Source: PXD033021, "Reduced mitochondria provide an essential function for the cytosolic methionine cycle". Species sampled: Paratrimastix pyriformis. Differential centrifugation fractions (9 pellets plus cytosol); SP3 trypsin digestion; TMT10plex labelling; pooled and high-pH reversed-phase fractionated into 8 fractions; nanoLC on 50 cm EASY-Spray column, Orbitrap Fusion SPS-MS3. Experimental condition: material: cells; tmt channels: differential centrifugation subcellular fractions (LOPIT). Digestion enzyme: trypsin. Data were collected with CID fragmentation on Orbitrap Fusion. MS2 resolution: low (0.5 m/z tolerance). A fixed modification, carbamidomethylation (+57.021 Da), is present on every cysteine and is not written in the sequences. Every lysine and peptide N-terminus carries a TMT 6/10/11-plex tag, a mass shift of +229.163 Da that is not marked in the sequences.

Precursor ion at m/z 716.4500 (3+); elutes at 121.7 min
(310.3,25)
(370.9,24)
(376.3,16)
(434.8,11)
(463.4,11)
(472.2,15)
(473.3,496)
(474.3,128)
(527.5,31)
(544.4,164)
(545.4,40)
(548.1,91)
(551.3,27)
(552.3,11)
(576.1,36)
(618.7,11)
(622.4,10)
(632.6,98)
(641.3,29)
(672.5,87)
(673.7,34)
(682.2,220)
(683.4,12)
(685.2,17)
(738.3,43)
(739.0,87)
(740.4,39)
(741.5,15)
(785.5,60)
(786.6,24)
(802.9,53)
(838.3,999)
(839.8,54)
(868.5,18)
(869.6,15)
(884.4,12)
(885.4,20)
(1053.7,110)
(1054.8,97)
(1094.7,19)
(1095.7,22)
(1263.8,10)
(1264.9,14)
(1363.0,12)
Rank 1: IAQVVQGQPIVLQAPK
Confidence: very high, 99%
Also possible: none found
PTMs: only the fixed ones; Formula: C93[13C]8H173N23[15N]2O25; Precursor mass error: +1.8 ppm; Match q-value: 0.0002; From protein: Uncharacterized protein (PAPYR_6354, A0ABQ8UFN8); Residues: 80-95; Species: Paratrimastix pyriformis; Observed mass: 2146.328 Da; Stretches of unproven order: I1-V4, Q6-Q8, P15-K16
Peaks accounted for: y(2) (473.3) | y(3) (544.4) | y(4) (672.5) | y(5) (785.5) | y(8) (1094.7) | y(8)++ (548.1) | b(4) (641.3) | b(5) (740.4) | b(5)++ (370.9) | b(8) (1053.7) | b(9)++ (576.1) | b(10) (1263.8) | b(10)++ (632.6) | b(11)++ (682.2) | b(14)++ (838.3) | y(2) iso1 (474.3) | y(3) iso1 (545.4) | y(4) iso1 (673.7) | b(5) iso1 (741.5) | y(5) iso1 (786.6)